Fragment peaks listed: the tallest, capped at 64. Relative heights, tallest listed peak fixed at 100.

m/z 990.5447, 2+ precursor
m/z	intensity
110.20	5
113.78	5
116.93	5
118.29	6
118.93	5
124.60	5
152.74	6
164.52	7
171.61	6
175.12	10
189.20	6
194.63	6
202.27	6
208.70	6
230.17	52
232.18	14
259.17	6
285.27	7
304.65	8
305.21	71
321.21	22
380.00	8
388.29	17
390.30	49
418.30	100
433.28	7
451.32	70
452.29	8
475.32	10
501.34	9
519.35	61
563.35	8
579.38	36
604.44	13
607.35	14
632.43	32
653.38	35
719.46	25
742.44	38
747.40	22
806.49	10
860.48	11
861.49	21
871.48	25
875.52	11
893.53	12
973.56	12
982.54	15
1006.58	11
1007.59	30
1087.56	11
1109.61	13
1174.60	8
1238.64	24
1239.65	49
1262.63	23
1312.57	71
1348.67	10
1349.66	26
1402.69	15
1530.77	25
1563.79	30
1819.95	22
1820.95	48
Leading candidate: [TMTpro]-ITLSSSSEEYQK[TMTpro] - near certain, 99%
Modifications: a TMTpro tag on the N-terminus and a TMTpro tag on K12
Chemical formula: C74[13C]14H144N16[15N]4O30
Precursor error: +2.0 ppm
Bonds covered: 10 of 11
From protein: Protein mono-ADP-ribosyltransferase PARP12 (Parp12, Q8BZ20)
Taxon: Mus musculus
Order not fixed by the main ion series: S7-E8
Identified fragments:
110.20	5	?
113.78	5	?
116.93	5	?
118.29	6	?
118.93	5	?
124.60	5	?
152.74	6	?
164.52	7	?
171.61	6	?
175.12	10	?
189.20	6	?
194.63	6	?
202.27	6	?
208.70	6	?
230.17	52	?
232.18	14	?
259.17	6	?
285.27	7	?
304.65	8	?
305.21	71	cleaved tag
321.21	22	?
380.00	8	?
388.29	17	?
390.30	49	a1
418.30	100	b1
433.28	7	?
451.32	70	y1
452.29	8	?
475.32	10	?
501.34	9	b2-H2O
519.35	61	b2
563.35	8	?
579.38	36	y2
604.44	13	a3
607.35	14	?
632.43	32	b3
653.38	35	?
719.46	25	b4
742.44	38	y3
747.40	22	?
806.49	10	b5
860.48	11	?
861.49	21	?
871.48	25	y4
875.52	11	b6-H2O
893.53	12	b6
973.56	12	?
982.54	15	?
1006.58	11	?
1007.59	30	?
1087.56	11	y6
1109.61	13	b8
1174.60	8	y7
1238.64	24	b9
1239.65	49	?
1262.63	23	?
1312.57	71	?
1348.67	10	?
1349.66	26	?
1402.69	15	?
1530.77	25	?
1563.79	30	?
1819.95	22	?
1820.95	48	?

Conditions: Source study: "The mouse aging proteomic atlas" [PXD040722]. Sample species: Mus musculus. Sample conditions: strain: C57BL/6J; genotype: wild type; mixed in run: ages 6, 15, 24 and 30 months. The enzyme used for digestion was trypsin. Acquired on Orbitrap Fusion Lumos.